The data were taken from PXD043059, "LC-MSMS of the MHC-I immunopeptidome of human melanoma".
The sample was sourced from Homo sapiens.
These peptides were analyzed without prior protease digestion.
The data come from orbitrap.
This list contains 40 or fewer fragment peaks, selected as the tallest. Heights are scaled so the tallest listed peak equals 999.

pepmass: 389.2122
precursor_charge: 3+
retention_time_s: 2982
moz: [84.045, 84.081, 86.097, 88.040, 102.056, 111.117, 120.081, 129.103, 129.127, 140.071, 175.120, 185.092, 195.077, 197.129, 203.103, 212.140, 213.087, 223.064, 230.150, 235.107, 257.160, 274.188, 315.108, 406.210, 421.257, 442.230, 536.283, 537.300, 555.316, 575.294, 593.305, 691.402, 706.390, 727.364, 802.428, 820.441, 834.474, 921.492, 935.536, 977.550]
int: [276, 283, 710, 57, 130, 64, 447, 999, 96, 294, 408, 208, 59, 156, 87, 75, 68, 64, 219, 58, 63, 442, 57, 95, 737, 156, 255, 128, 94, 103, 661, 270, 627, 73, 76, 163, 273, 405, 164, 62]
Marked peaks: 84.05 = immonium E-H2O, 84.08 = immonium K-NH3, 86.10 = immonium L/I, 88.04 = immonium D, 102.06 = a1, 120.08 = immonium F, 175.12 = y1, 203.10 = a2, 212.14 = int. TK-H2O, 213.09 = b2-H2O, 230.15 = int. TK, 257.16 = y2-NH3, 274.19 = y2, 421.26 = y3, 442.23 = b4-H2O, 536.28 = y4, 555.32 = b5-H2O, 575.29 = y5-H2O, 593.31 = y5, 706.39 = y6, 727.36 = b7-H2O, 935.54 = y8
Shortlist:
- ETTKLGDFVR (prob. 99%)
Molecular formula: C51H84N14O17; Monoisotopic mass: 1164.6139 Da; Precursor mass error: +0.8 ppm